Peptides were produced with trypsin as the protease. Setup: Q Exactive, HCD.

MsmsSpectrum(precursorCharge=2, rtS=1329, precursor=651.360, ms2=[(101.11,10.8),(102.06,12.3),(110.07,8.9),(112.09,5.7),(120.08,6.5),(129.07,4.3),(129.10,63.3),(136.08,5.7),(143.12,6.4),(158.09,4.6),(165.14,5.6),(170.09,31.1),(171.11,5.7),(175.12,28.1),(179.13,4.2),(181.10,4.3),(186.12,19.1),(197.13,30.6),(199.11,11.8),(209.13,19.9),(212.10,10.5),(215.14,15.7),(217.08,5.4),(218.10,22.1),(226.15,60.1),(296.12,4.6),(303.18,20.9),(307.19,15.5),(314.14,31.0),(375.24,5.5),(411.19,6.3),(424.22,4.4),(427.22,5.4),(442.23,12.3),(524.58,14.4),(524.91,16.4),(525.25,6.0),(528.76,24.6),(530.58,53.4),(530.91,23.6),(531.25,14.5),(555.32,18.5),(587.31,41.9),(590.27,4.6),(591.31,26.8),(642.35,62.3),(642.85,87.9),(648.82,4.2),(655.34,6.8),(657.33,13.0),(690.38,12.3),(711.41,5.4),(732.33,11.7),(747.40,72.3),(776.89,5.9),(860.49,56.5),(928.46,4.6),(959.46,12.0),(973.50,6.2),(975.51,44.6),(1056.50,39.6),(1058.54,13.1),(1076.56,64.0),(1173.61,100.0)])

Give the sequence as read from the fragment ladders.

Precursor record: m/z 651.360 | charge 2+ | neutral mass 1300.705 Da.

y series, read from the C-terminus, beginning at water plus a proton (19.018):
y1 175.12: +156.10 = R
y3 375.24: +200.12 = a gap, perhaps L/I + S, or T + V
y5 591.31: +216.07 = a gap, perhaps D + T, or E + S
y6 690.38: +99.07 = V
y7 747.40: +57.02 = G
y8 860.49: +113.09 = L/I
y9 975.51: +115.02 = D
y10 1076.56: +101.05 = T
y11 1173.61: +97.05 = P
Mass difference, last y ion to MH+: 128.10 = K

b series, N-terminal end first, starting from the mass of a proton (1.007):
b2 226.15: +225.14 = a gap, perhaps K + P
b4 442.23: +216.08 = a gap, perhaps C + L/I, or D + T, or E + S
b5 555.32: +113.09 = L/I
b(n) 711.41: +156.09 = a gap, perhaps R, or G + V

Sequence with mass gaps: KPTDLGV<gap 216.07><gap 200.12>R. Each L may be isoleucine.

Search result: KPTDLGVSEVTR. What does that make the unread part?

- SE: calculated 216.075, observed 216.07
- VT: calculated 200.116, observed 200.12
Peptide mass: 1300.699 Da (calculated).

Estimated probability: 0.90
Marked peaks: {"1173.61": "y11", "642.85": "precursor-NH3^2+", "747.40": "y7", "1076.56": "y10", "642.35": "precursor-H2O^2+", "226.15": "b2", "860.49": "y8", "975.51": "y9", "587.31": "y11^2+", "314.14": "int(PTD)", "175.12": "y1", "591.31": "y5", "209.13": "b2-NH3", "555.32": "b5", "1058.54": "y10-H2O", "442.23": "b4", "102.06": "immonium E", "690.38": "y6", "199.11": "int(PT)", "101.11": "a1", "143.12": "int(LG-CO)", "171.11": "int(LG)", "112.09": "immonium R-NH3", "375.24": "y3", "427.22": "int(PTDL)", "217.08": "int(TD)", "711.41": "b7", "296.12": "int(PTD-H2O)", "158.09": "y1-NH3", "424.22": "b4-H2O", "181.10": "int(PT-H2O)"}